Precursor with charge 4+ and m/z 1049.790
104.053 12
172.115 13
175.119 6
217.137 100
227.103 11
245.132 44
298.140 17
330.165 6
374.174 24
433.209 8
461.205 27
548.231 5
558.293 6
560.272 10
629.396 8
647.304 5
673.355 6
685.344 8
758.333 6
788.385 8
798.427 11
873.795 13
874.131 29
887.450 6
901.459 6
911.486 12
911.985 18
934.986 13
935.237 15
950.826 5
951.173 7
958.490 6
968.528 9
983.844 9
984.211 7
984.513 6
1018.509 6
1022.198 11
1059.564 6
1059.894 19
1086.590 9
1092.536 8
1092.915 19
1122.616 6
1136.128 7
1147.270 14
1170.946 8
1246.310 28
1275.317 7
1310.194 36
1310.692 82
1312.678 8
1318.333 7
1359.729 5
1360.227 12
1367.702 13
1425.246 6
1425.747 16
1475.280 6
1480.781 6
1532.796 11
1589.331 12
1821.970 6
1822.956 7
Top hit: MIESPEAYVLDVMVPHDVHVLPMILGGMSYKDVILER, 0.90
Chemical formula: C189H303N45O54S4; Monoisotopic mass: 4195.1230 Da; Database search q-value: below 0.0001; Protein match: Acetolactate synthase (Amuc_1650, B2UM25); Position in protein: 560-596; Species: Akkermansia muciniphila; Order taken from the database: M1-I2, P5-A7, Y8-V9, L10-V12, P15-L21, P22-I24, G27-M28, S29-D32, V33-E36
Labelled peaks:
m/z 175.12: y1
m/z 629.40: y5
m/z 1122.62: y9
m/z 1310.69: y11
m/z 1367.70: y12
m/z 1480.78: y13
m/z 1821.97: y16
m/z 911.49: y16++
m/z 1310.19: y23++
m/z 873.80: y23+++
m/z 1359.73: y24++
m/z 1425.25: y25++
m/z 1059.56: y28+++
m/z 245.13: b2
m/z 374.17: b3
m/z 461.21: b4
m/z 758.33: b7
m/z 217.14: a2
m/z 433.21: a4
m/z 227.10: int(PE)
m/z 298.14: int(PEA)
m/z 330.17: int(IES)
m/z 560.27: int(PEAYV)
m/z 673.36: int(PEAYVL)
m/z 685.34: int(PHDVHV)
m/z 104.05: Imm-M
m/z 874.13: y23+++ iso1
m/z 911.99: y16++ iso1
m/z 1059.89: y28+++ iso1
m/z 1360.23: y24++ iso1
m/z 1425.75: y25++ iso1

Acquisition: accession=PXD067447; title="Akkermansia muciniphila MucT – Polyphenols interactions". The analysed material came from Akkermansia muciniphila ATCC BAA-835. Recorded for this sample: strain: MucT (ATCC BAA-835); material: cells; medium: basal medium; treatment: vehicle control; time: 12 h. The peptides come from proteins digested with trypsin. MS2 spectra: HCD, acquired on Orbitrap Exploris 480.